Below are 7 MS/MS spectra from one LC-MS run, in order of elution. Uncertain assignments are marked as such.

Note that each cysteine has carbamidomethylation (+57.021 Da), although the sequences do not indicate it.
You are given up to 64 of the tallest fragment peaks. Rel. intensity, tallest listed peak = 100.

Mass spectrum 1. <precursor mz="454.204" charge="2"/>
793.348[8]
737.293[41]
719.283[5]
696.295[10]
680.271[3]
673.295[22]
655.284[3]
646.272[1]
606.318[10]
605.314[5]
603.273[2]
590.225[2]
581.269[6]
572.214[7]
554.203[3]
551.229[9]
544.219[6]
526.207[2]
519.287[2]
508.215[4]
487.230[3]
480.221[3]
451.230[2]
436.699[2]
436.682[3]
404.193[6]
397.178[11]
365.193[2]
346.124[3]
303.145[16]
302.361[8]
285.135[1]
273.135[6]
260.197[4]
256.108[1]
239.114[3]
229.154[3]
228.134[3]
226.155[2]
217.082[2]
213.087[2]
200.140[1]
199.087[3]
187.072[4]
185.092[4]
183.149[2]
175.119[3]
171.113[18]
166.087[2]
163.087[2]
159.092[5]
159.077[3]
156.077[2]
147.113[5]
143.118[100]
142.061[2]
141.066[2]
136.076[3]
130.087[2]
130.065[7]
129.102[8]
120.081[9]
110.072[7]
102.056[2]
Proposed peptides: unknown

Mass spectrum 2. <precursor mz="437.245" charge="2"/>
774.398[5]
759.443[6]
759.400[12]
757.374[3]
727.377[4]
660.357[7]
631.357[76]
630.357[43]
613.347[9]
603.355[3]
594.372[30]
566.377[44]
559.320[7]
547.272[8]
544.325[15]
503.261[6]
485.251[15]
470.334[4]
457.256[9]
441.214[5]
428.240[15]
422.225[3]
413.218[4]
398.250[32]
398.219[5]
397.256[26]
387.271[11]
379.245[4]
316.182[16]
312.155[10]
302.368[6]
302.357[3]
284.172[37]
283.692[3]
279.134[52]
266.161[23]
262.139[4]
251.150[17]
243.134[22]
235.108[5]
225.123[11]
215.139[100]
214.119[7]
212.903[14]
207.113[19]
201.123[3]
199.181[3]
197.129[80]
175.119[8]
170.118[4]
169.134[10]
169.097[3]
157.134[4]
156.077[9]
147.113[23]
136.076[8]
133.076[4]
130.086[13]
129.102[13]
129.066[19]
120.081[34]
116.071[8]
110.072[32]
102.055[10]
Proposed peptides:
  EISFLHK (highly likely, 90%)
Calculated mass: 872.4756 Da | Bonds covered: 5 of 6 | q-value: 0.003 | Residues the ladder does not order: E1-I2
Identified fragments: 102.055 a1, 110.072 immonium H, 120.081 immonium F, 129.102 y1-H2O, 130.086 y1-NH3, 147.113 y1, 201.123 int IS, 207.113 int SF-CO, 215.139 a2, 225.123 b2-H2O, 235.108 int SF, 243.134 b2, 251.150 int LH, 266.161 y2-H2O, 284.172 y2, 312.155 b3-H2O, 316.182 y5^2+, 379.245 y3-H2O, 397.256 y3, 398.219 int FLH, 428.240 precursor-H2O^2+, 485.251 int SFLH, 544.325 y4, 613.347 y5-H2O, 631.357 y5, 727.377 b6

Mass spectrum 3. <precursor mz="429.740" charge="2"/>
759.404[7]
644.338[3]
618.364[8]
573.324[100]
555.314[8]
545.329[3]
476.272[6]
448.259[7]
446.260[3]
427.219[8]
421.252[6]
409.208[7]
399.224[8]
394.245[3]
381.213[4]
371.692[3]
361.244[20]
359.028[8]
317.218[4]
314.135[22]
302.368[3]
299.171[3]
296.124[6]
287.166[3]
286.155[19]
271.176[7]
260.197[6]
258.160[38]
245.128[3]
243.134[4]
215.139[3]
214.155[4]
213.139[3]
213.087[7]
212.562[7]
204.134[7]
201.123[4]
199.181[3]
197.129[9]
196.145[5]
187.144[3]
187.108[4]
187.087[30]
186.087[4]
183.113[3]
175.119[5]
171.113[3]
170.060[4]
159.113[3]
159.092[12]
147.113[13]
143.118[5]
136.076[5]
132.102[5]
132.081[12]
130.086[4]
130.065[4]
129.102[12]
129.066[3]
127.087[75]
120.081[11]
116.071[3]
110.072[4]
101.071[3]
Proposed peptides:
  VWPDTLK (highly likely, 95%)
Calculated mass: 857.4647 Da | Bonds covered: 6 of 6 | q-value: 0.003 | Source protein: Cell division protein FtsQ (ftsQ, A0A2S6EV54) | Taxon: Legionella pneumophila | Residues the ladder does not order: none
Identified fragments: 129.102 y1-H2O, 130.086 y1-NH3, 147.113 y1, 159.092 immonium W, 258.160 a2, 260.197 y2, 286.155 b2, 287.166 y5^2+, 296.124 int PDT-H2O, 314.135 int PDT, 361.244 y3, 371.692 y6-NH3^2+, 427.219 int PDTL, 476.272 y4, 555.314 y5-H2O, 573.324 y5, 759.404 y6

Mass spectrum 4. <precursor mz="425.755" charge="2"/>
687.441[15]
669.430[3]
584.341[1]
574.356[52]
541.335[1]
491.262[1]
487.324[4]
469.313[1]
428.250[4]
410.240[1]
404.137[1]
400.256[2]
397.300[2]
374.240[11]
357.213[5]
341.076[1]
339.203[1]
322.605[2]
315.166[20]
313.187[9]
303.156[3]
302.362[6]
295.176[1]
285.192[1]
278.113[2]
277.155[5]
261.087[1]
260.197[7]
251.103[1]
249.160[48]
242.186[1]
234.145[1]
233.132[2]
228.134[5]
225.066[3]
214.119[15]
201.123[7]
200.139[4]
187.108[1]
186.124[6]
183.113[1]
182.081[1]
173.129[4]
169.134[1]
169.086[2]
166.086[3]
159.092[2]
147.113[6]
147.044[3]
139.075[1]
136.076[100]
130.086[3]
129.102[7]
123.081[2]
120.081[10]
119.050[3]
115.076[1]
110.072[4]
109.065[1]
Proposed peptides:
  YLSINLK (almost certain, 98%)
Calculated mass: 849.4960 Da | Bonds covered: 6 of 6 | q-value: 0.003 | Source protein: N-acetyl sugar amidotransferase (Q9RDX1) | Taxon: Legionella pneumophila | Residues the ladder does not order: none
Identified fragments: 129.102 y1-H2O, 130.086 y1-NH3, 136.076 immonium Y, 147.113 y1, 173.129 int LS-CO, 183.113 int LS-H2O, 200.139 int IN-CO, 201.123 int LS, 228.134 int IN, 242.186 y2-H2O, 249.160 a2, 260.197 y2, 277.155 b2, 315.166 int SIN, 357.213 y3-NH3, 374.240 y3, 428.250 int LSIN, 469.313 y4-H2O, 487.324 y4, 574.356 y5, 669.430 y6-H2O, 687.441 y6

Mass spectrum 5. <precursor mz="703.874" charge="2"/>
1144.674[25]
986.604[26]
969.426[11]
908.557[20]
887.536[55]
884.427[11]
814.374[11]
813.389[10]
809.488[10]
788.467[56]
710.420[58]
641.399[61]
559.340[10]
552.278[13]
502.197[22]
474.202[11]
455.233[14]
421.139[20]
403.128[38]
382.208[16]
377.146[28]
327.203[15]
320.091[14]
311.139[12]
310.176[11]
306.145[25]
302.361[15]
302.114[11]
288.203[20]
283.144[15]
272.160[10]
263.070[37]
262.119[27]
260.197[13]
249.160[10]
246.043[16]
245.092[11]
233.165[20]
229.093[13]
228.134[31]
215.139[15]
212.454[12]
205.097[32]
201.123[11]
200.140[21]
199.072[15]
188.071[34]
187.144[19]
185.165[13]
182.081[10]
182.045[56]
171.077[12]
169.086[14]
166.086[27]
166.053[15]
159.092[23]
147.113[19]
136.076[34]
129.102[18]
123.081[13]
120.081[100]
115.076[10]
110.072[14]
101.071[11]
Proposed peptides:
  DM[Oxidation]GTVVFPNAVLK (almost certain, 99%)
Calculated mass: 1405.7275 Da | Bonds covered: 8 of 12 | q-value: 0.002 | Source protein: Cytidylate kinase (cmk, A0AAN5PH78) | Taxon: Legionella pneumophila | Residues the ladder does not order: D1-M2, P8-V11
Identified fragments: 120.081 immonium F, 129.102 y1-H2O, 147.113 y1, 199.072 b2-CH4SO, 260.197 y2, 263.070 b2, 320.091 b3, 382.208 int PNAV, 403.128 b4-H2O, 421.139 b4, 502.197 b5-H2O, 641.399 y6, 788.467 y7, 887.536 y8, 986.604 y9, 1144.674 y11

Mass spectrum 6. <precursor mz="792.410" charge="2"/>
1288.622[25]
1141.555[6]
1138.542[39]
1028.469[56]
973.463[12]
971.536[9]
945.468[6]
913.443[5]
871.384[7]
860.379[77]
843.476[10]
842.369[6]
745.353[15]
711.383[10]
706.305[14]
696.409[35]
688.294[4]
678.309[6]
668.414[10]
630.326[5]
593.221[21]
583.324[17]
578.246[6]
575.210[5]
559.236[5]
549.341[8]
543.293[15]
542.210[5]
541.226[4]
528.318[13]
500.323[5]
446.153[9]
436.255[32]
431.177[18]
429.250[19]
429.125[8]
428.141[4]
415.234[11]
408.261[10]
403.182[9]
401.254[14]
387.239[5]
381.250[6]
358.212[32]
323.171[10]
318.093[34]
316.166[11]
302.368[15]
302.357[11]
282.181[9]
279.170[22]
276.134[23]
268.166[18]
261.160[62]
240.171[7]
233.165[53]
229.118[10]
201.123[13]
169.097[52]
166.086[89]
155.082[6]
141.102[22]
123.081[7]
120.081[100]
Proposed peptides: unassigned

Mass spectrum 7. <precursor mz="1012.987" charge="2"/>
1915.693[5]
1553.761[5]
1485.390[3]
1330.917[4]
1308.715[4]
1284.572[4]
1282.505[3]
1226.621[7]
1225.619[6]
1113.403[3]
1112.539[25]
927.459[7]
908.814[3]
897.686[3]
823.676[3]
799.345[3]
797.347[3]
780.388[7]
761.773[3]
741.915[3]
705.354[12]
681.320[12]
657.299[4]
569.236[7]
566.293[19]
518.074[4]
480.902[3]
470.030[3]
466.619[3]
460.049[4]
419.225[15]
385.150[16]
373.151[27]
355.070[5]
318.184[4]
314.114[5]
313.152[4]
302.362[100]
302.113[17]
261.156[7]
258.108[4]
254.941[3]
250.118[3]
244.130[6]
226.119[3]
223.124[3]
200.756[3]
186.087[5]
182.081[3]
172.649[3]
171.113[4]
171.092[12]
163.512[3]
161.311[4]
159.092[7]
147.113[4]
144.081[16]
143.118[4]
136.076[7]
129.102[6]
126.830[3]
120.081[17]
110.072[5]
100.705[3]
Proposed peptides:
  WDAINAELGQFVDFSANK (almost certain, 99%)
Calculated mass: 2023.9640 Da | Bonds covered: 11 of 17 | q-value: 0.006 | Residues the ladder does not order: W1-D2, I4-E7, G9-Q10, S15-A16
Identified fragments: 120.081 immonium F, 129.102 y1-H2O, 147.113 y1, 159.092 immonium W, 244.130 y2-NH3, 261.156 y2, 302.113 b2, 373.151 b3, 419.225 y4, 566.293 y5, 681.320 y6, 780.388 y7, 927.459 y8, 1112.539 y10, 1225.619 y11, 1226.621 y11 iso1

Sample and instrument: The sample was prepared from Legionella pneumophila. Cleaved with trypsin. These are HCD spectra acquired on Q Exactive.